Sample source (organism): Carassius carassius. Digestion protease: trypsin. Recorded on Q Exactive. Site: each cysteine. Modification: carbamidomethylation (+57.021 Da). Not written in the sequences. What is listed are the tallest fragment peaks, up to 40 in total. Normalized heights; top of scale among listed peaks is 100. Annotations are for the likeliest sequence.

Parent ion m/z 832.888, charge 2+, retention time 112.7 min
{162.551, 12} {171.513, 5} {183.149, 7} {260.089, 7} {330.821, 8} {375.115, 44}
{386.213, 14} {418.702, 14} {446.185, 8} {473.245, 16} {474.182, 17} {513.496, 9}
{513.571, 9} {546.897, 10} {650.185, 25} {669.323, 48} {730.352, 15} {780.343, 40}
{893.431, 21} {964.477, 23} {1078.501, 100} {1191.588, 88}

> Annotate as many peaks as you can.
386.213 [y3 +PNR], 473.245 [y4 +S], 780.343 [y6 +CF], 893.431 [y7 +L], 964.477 [y8 +A], 1078.501 [y9 +N], 1191.588 [y10 +I], 260.089 [b3 +DSG], 375.115 [b4 +D], 474.182 [b5 +V], 446.185 [a5]

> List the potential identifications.
#1 DSGDVINALCFSPNR, high

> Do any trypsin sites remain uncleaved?
No missed sites.

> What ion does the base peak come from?
The ion at m/z 1078.501 is y9, corresponding to the last 9 residues (NALCFSPNR), charge 1+.

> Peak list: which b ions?
b3, b4 and b5.

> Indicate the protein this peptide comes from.
Small ribosomal subunit protein RACK1 (LOC113064457, A0A6P6M2Z8, Carassius auratus), residues 231 to 245.